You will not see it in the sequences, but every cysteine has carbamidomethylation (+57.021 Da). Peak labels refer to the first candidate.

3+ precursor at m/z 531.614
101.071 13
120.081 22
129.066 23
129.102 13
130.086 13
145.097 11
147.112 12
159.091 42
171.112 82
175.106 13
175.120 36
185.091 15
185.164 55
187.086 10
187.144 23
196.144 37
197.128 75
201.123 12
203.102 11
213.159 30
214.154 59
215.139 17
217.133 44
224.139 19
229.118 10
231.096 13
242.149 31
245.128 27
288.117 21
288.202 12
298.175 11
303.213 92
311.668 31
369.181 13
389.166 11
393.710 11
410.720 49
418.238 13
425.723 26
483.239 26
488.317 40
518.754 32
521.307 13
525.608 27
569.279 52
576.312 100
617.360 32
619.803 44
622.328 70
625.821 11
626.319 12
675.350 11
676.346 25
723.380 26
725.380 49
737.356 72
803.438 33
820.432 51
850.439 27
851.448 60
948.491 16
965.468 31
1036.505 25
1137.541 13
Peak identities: 175.120 (y1), 303.213 (y2), 418.238 (y3), 622.328 (y5), 311.668 (y5++), 737.356 (y6), 369.181 (y6++), 850.439 (y7), 425.723 (y7++), 965.468 (y8), 483.239 (y8++), 1036.505 (y9), 518.754 (y9++), 1137.541 (y10), 569.279 (y10++), 619.803 (y11++), 676.346 (y12++), 242.149 (b2), 224.139 (b2-H2O), 725.380 (b7-H2O), 101.071 (a1), 214.154 (a2), 525.608 (parent-H2O+++), 175.106 (internal TT-CO), 185.091 (internal TT-H2O), 187.144 (internal LT-CO), 197.128 (internal LT-H2O), 201.123 (internal DL-CO), 203.102 (internal TT), 215.139 (internal LT), 229.118 (internal DL), 288.117 (internal TAD), 389.166 (internal TTAD), 120.081 (imm(F))
First choice: QILTTADLDGFDKR (high, 99%)
Monoisotopic mass: 1591.8206 Da | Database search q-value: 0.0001 | Precursor neutral mass: 1591.820 Da

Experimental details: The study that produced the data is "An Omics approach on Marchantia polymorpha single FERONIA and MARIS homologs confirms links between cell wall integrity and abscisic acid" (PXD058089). Source organism: Marchantia polymorpha. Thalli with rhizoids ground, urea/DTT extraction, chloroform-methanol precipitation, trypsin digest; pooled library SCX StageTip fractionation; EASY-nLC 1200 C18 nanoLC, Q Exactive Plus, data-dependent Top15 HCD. The sample: run type: fraction series; material: thallus with rhizoids; pooled conditions: Tak-1, Tak-2, Mpfer-1, Mpmri-1; extract: strong cation exchange fractionation; fraction: SCX fraction 7. Proteins were digested with trypsin. Instrument: Q Exactive Plus, HCD.